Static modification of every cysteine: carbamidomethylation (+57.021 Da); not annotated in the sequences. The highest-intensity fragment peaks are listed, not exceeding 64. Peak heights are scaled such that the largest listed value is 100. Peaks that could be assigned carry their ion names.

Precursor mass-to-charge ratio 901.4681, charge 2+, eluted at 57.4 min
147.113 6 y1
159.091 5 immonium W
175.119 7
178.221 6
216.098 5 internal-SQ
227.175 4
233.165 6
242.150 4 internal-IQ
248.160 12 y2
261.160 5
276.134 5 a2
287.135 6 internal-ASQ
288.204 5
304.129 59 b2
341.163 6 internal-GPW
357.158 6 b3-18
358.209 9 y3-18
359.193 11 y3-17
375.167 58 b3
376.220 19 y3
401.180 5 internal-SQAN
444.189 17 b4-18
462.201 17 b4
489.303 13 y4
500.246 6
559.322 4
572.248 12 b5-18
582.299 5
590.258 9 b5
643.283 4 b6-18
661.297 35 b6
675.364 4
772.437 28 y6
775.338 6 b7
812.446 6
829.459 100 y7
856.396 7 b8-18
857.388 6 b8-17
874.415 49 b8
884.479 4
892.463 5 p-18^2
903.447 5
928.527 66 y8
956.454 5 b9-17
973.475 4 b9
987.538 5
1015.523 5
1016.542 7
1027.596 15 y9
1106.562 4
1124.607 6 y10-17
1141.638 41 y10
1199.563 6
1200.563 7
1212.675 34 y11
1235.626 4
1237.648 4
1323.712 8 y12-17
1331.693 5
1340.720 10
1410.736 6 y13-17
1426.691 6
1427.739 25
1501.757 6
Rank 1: (fo)-QFASQANVVGPWIQTK, 90%
Theoretical neutral mass: 1800.9159 Da | Error: +3.2 ppm | Matched intensity: 82% | Bonds covered: 13 of 15 | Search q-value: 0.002 | Organism: Homo sapiens

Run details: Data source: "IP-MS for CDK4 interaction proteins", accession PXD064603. Sample organism: Homo sapiens. Flag immunoprecipitation-mass spectrometry was used to find proteins that interact with CDK4, seeking deubiquitinases that control CDK4 stability. HEK-293T cells were transfected with Flag-tagged CDK4 or an empty Flag vector and the anti-Flag pull-downs were compared. Recorded for this sample: strain: HEK-293T; material: cells; genotype: Flag-CDK4 overexpression; treatment: anti-Flag immunoprecipitation; time: 48 h after transfection; extract: Flag M2-agarose pull-down, SDS-PAGE. Digestion protease: trypsin. Instrument and fragmentation method: Orbitrap Fusion Lumos, HCD.